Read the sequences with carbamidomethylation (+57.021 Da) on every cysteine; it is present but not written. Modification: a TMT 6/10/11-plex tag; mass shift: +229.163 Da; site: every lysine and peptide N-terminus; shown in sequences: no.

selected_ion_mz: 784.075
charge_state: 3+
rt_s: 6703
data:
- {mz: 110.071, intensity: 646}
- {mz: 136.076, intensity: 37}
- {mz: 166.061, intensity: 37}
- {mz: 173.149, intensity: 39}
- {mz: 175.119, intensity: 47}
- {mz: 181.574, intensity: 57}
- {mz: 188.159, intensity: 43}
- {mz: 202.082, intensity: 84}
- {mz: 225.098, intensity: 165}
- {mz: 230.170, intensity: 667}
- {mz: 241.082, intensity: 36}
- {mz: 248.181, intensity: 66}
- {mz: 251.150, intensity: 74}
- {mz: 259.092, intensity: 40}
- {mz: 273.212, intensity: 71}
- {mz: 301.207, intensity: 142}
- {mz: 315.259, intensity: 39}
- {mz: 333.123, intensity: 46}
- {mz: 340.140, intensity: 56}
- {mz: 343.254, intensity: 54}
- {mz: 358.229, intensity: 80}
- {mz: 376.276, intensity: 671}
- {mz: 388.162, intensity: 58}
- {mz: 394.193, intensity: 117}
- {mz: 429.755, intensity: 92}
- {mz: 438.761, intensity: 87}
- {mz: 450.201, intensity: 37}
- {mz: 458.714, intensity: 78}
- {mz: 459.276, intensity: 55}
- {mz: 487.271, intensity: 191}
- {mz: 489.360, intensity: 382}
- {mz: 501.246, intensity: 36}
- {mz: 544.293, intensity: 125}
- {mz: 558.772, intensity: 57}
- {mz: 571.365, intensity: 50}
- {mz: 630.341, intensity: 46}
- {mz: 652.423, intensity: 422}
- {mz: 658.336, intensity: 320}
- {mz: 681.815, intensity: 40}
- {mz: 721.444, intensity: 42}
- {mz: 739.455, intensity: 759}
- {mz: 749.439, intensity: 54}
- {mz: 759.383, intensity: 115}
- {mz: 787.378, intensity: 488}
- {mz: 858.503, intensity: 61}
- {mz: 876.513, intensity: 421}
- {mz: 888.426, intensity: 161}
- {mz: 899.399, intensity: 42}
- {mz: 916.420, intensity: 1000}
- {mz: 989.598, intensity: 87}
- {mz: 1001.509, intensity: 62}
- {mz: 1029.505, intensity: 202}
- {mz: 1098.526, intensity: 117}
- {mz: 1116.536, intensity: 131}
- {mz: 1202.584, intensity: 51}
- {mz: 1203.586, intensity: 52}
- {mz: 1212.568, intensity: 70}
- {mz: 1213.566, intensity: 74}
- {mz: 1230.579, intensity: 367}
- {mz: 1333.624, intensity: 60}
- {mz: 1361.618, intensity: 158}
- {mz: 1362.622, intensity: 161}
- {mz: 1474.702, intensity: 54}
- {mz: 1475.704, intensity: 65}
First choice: AGEGNEEISNMIHSYIK
Conf.: 0.99
Mods: only the fixed ones
Explained intensity: 91%
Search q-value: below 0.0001
Protein's organism: Mus musculus
Precursor neutral mass: 2349.203 Da
Residues whose order the peaks leave open: none
Fragment assignments:
imm H: 110.071
imm Y: 136.076
int. SN: 202.082
int. HS: 225.098
cleaved tag: 230.170
int. EE-18: 241.082
int. IH: 251.150
int. EE: 259.092
a1: 273.212
b1: 301.207
int. SNM: 333.123
b2: 358.229
y1: 376.276
int. HSY: 388.162
y5-18(2+): 429.755
y5(2+): 438.761
a3: 459.276
b3: 487.271
y2: 489.360
int. IHSY: 501.246
b4: 544.293
a5: 630.341
y3: 652.423
b5: 658.336
y4-18: 721.444
y4: 739.455
a6: 759.383
b6: 787.378
y5-18: 858.503
y5: 876.513
a7: 888.426
b7-17: 899.399
b7: 916.420
y6: 989.598
a8: 1001.509
b8: 1029.505
b9-18: 1098.526
b9: 1116.536
a10: 1202.584
a10 13C: 1203.586
b10-18: 1212.568
b10-18 13C: 1213.566
b10: 1230.579
a11: 1333.624
b11: 1361.618
b11 13C: 1362.622
b12: 1474.702
b12 13C: 1475.704

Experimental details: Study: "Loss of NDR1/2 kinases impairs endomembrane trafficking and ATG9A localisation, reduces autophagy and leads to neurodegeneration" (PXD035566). Sample: Mus musculus. Sample conditions: strain: C57BL/6J background; material: hippocampus; time: postnatal day 20; extract: total proteome (phospho-enrichment flow-through), high-pH reversed-phase fraction; tmt mix: 5 control and 5 Ndr1/2 double knockout hippocampi; fraction: high-pH fraction 4. Digestion protease: trypsin. Acquisition: HCD on Orbitrap Eclipse.